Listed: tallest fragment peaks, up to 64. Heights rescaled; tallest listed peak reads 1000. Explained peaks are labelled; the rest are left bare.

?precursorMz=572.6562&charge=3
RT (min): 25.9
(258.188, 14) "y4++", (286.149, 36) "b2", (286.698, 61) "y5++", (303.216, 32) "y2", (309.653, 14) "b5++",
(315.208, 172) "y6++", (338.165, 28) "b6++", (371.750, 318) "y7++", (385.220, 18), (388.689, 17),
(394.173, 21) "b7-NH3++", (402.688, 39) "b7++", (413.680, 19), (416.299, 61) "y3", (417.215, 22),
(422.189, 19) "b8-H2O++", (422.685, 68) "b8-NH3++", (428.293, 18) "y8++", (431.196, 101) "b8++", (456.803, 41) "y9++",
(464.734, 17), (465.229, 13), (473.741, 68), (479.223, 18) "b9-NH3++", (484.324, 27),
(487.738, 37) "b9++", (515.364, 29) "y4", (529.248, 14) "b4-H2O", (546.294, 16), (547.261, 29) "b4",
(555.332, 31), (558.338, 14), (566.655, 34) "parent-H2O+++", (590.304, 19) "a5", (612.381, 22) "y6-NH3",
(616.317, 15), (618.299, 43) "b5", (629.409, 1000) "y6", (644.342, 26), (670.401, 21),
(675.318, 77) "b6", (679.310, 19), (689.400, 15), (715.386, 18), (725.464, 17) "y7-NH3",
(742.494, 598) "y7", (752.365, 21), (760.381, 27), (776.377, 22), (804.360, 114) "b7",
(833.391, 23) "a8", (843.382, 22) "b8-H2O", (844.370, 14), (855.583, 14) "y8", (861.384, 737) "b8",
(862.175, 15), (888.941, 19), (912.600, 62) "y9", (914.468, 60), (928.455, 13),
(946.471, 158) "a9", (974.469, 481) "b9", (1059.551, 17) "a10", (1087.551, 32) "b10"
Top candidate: ERFNAGEGIIGGVLKR
Estimated confidence: firm
Modifications: none; Monoisotopic mass: 1714.9479 Da; Precursor mass error: -0.6 ppm; Bonds covered: 12 of 15; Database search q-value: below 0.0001; Measured neutral mass: 1714.947 Da

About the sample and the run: Species: Myxococcus xanthus. The sample: material: cells; treatment: biotin 100 µM and cephalexin 35 µg/ml; time: 4 h; medium: 1% CTT liquid medium; extract: streptavidin enrichment of biotinylated proteins, on-bead tryptic digest. The digesting enzyme was trypsin. Fragmentation by HCD; spectra measured on Orbitrap Exploris 480.